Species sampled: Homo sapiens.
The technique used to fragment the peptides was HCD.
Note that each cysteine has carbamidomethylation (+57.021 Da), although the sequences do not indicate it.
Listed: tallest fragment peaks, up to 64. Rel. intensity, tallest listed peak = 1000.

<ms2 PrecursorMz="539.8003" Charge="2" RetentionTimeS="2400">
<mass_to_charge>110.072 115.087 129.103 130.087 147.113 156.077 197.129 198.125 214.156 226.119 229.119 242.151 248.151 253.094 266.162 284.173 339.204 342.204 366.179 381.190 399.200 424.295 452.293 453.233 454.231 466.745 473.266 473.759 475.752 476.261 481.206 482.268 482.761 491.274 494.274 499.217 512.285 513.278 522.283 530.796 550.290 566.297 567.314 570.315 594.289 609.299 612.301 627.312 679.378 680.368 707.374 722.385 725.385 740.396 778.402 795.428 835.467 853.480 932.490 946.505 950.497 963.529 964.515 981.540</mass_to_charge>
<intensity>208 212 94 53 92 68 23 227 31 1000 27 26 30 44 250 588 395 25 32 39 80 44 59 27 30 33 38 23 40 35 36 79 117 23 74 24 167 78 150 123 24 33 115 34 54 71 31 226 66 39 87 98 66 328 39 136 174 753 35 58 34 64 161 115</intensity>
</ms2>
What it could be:
* PQLIDLDHK [confident]
Theoretical neutral mass: 1077.5819 Da | Precursor mass error: +3.9 ppm | From protein: Intraflagellar transport protein 46 homolog (IFT46, Q9NQC8) | Species: Homo sapiens | Order taken from the database: none
Labelled peaks: 110.072 immonium H, 129.103 y1-H2O, 130.087 y1-NH3, 147.113 y1, 198.125 a2, 214.156 int(QL-CO), 226.119 b2, 229.119 int(ID), 242.151 int(QL), 253.094 int(DH), 266.162 y2-H2O, 284.173 y2, 339.204 b3, 342.204 int(LID), 366.179 int(LDH), 381.190 y3-H2O, 399.200 y3, 424.295 a4, 452.293 b4, 466.745 b8++, 481.206 int(DLDH), 482.268 y8-H2O++, 482.761 y8-NH3++, 491.274 y8++, 494.274 y4-H2O, 512.285 y4, 530.796 precursor-H2O++, 550.290 b5-NH3, 567.314 b5, 609.299 y5-H2O, 627.312 y5, 722.385 y6-H2O, 740.396 y6, 778.402 b7-NH3, 795.428 b7, 835.467 y7-H2O, 853.480 y7, 932.490 b8, 963.529 y8-H2O, 964.515 y8-NH3, 981.540 y8